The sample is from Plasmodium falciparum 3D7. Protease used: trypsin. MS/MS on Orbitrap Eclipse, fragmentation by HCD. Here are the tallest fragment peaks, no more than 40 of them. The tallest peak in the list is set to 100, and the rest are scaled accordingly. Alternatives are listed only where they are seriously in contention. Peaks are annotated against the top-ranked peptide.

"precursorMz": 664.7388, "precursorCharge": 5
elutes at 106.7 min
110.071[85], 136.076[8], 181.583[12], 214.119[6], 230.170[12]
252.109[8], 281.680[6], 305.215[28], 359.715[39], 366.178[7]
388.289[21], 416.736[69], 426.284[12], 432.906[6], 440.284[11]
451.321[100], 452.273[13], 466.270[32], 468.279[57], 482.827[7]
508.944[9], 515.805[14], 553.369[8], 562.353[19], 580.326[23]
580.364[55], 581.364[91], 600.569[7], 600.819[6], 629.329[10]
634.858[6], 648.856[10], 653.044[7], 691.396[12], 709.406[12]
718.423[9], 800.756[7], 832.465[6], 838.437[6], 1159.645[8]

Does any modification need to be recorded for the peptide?
Yes: a TMTpro tag on the N-terminus, a TMTpro tag on K11, phosphorylation on S14 and a TMTpro tag on K19.

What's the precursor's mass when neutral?
It is 3318.658 Da, since (m/z − 1.00728) × 5 gives that value.

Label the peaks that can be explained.
110.07 (imm(H)), 136.08 (imm(Y)), 214.12 (internal NV), 252.11 (internal HN), 281.68 (y2-H2O(2+)), 305.22 (cleaved tag), 359.72 (b3(2+)), 366.18 (internal VEH), 416.74 (b4(2+)), 432.91 (b8(3+)), 440.28 (a1), 451.32 (y1), 466.27 (b5(2+)), 468.28 (b1), 508.94 (b10(3+)), 515.81 (b6(2+)), 553.37 (a2), 562.35 (y2-H2O), 580.33 (b7(2+)), 580.36 (y2), 581.36 (b2), 648.86 (b8(2+)), 653.04 (b11(3+)), 691.40 (y3-H2O), 709.41 (y3), 718.42 (b3), 832.47 (b4), 1159.65 (b7)

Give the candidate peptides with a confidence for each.
[+304.2071]-YIHNVVEHLDK[+304.2071]EES[+79.9663]DNEEK[+304.2071] [99%]

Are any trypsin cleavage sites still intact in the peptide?
Yes: after K11 (1 in all).

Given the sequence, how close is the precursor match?
Using the theoretical m/z of 664.7391, one obtains an error of -0.4 ppm.

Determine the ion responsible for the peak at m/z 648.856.
m/z: 648.856 | Ion: b8(2+) | Description: the first 8 residues (YIHNVVEH), charge 2+

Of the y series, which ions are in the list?
y1, y2 and y3.